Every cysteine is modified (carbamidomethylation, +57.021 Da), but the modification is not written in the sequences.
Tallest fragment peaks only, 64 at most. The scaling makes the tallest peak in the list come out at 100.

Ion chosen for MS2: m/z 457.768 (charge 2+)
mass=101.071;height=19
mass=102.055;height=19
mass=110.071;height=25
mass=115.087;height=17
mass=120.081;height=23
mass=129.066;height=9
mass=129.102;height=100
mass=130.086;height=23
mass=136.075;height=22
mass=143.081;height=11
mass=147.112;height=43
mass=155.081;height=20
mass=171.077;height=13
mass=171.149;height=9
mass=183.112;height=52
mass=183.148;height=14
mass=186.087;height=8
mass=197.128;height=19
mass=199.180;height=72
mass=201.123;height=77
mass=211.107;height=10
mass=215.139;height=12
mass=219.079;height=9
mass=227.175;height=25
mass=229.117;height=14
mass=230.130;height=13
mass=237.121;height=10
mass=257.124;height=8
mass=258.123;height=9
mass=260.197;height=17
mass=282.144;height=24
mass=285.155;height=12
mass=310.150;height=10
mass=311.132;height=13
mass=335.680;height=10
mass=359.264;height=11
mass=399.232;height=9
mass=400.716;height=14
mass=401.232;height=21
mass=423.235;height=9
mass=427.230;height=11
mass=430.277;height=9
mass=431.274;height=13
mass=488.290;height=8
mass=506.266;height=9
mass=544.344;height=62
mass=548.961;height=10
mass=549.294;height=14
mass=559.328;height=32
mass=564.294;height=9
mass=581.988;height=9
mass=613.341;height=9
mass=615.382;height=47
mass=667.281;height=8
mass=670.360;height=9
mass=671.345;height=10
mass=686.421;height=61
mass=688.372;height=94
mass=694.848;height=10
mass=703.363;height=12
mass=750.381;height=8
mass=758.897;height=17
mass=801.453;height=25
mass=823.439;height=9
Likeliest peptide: EVAAGQVLK
P(correct): 99%
Modifications: none | Formula: C40H71N11O13 | Calculated monoisotopic mass: 913.5233 Da | Explained intensity: 40% | Backbone bonds with an ion: 6 of 8 | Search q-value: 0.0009 | Protein: Astrotactin-1 (ASTN1, O14525) | Residues: 746-754 | Precursor neutral mass: 913.521 Da | Order not fixed by the main ion series: E1-V2, G5-Q6
Fragment matches:
mass=101.071;height=19 (immonium Q)
mass=102.055;height=19 (a1)
mass=110.071;height=25 (?)
mass=115.087;height=17 (?)
mass=120.081;height=23 (?)
mass=129.066;height=9 (?)
mass=129.102;height=100 (y1-H2O)
mass=130.086;height=23 (y1-NH3)
mass=136.075;height=22 (?)
mass=143.081;height=11 (?)
mass=147.112;height=43 (y1)
mass=155.081;height=20 (?)
mass=171.077;height=13 (?)
mass=171.149;height=9 (?)
mass=183.112;height=52 (?)
mass=183.148;height=14 (?)
mass=186.087;height=8 (?)
mass=197.128;height=19 (?)
mass=199.180;height=72 (?)
mass=201.123;height=77 (a2)
mass=211.107;height=10 (b2-H2O)
mass=215.139;height=12 (?)
mass=219.079;height=9 (?)
mass=227.175;height=25 (?)
mass=229.117;height=14 (b2)
mass=230.130;height=13 (?)
mass=237.121;height=10 (?)
mass=257.124;height=8 (int(AGQ))
mass=258.123;height=9 (?)
mass=260.197;height=17 (y2)
mass=282.144;height=24 (b3-H2O)
mass=285.155;height=12 (int(GQV))
mass=310.150;height=10 (?)
mass=311.132;height=13 (?)
mass=335.680;height=10 (?)
mass=359.264;height=11 (y3)
mass=399.232;height=9 (?)
mass=400.716;height=14 (?)
mass=401.232;height=21 (?)
mass=423.235;height=9 (?)
mass=427.230;height=11 (?)
mass=430.277;height=9 (?)
mass=431.274;height=13 (?)
mass=488.290;height=8 (?)
mass=506.266;height=9 (?)
mass=544.344;height=62 (y5)
mass=548.961;height=10 (?)
mass=549.294;height=14 (?)
mass=559.328;height=32 (?)
mass=564.294;height=9 (?)
mass=581.988;height=9 (?)
mass=613.341;height=9 (?)
mass=615.382;height=47 (y6)
mass=667.281;height=8 (?)
mass=670.360;height=9 (?)
mass=671.345;height=10 (?)
mass=686.421;height=61 (y7)
mass=688.372;height=94 (?)
mass=694.848;height=10 (?)
mass=703.363;height=12 (?)
mass=750.381;height=8 (?)
mass=758.897;height=17 (?)
mass=801.453;height=25 (?)
mass=823.439;height=9 (?)

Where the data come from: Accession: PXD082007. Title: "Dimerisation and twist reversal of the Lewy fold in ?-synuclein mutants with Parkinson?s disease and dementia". The material is from Homo sapiens. Experimental condition: material: brain; extract: sarkosyl-insoluble fraction; clinical group: Parkinson's disease; method: label-free LC-MS/MS, Q Exactive Plus. Protein digestion was performed with trypsin. MS2 fragmentation method: HCD.